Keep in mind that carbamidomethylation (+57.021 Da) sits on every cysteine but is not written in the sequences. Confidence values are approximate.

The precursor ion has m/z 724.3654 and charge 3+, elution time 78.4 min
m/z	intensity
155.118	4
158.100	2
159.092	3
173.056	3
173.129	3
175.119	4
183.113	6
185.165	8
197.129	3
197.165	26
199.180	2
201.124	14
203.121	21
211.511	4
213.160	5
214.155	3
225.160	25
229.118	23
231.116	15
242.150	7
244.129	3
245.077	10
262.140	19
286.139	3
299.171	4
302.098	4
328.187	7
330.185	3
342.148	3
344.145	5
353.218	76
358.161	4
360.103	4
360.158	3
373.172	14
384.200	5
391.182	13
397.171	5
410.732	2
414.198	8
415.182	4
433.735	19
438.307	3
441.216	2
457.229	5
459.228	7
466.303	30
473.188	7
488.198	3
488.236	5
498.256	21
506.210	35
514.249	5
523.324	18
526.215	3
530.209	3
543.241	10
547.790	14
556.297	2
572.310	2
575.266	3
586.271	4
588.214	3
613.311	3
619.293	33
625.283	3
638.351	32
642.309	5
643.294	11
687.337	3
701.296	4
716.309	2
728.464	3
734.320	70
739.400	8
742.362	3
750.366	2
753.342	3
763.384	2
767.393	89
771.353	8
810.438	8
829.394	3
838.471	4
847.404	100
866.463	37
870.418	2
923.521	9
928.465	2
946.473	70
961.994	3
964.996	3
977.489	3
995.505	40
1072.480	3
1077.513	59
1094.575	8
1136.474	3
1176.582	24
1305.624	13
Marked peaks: y2 +DK = 262.140 | y3 +E = 391.182 | y4 +D = 506.210 | y5 +I = 619.293 | y6 +D = 734.320 | y7 +L = 847.404 | y8 +V = 946.473 | y9 +M = 1077.513 | y10 +V = 1176.582 | y11 +E = 1305.624 | b2 +(+26.02)-VV = 225.160 | b3 +Q = 353.218 | b4 +L = 466.303 | b5 +G = 523.324 | b6 +D = 638.351 | b7 +E = 767.393 | b8 +V = 866.463 | b9 +E = 995.505 | b10 +V = 1094.575 | y2-H2O = 244.129 | y3-H2O = 373.172 | y4-H2O = 488.198 | y6-H2O = 716.309 | y7-H2O = 829.394 | y8-H2O = 928.465 | b7-NH3 = 750.366 | b9-H2O = 977.489 | a2 = 197.165 | a4 = 438.307 | a7 = 739.400 | a8 = 838.471 | int GD = 173.056 | int VL-CO = 185.165 | int EV-CO = 201.124 | int VM-CO = 203.121 | int VL = 213.160 | int QL-CO = 214.155 | int EV = 229.118 | int VM = 231.116 | int QL = 242.150 | int DE = 245.077 | int LGD = 286.139 | int QLG = 299.171 | int GDE = 302.098 | int VEV = 328.187 | int VMV = 330.185 | int EVM-H2O = 342.148 | int DEV = 344.145 | int EVE = 358.161 | int DED = 360.103 | int EVM = 360.158 | int QLGD = 414.198 | int LGDE = 415.182 | int EVEV = 457.229 | int VEVM = 459.228 | int DEVE = 473.188
Best match: (+26.02)-VVQLGDEVEVMVLDIDEDK, probability 90%
Modifications: an acetaldehyde adduct on the N-terminus
Monoisotopic mass: 2170.0715 Da
Mass error: +1.3 ppm
Cleavages seen: 16 of 18
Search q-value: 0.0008
Protein's organism: Cupriavidus necator
Neutral mass: 2170.074 Da

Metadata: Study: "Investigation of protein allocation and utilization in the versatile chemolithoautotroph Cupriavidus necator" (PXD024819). In terms of species, the sample is from Cupriavidus necator H16. Conditions of this sample: strain: H16 (DSM 428); genome: GCA_000009285.2; material: whole cells; setting: chemostat steady state; medium: minimal medium, ammonium limitation (fructose carbon source); dilution rate: 0.25 per hour. The protease here was trypsin. Fragmentation by HCD; spectra measured on Q Exactive HF.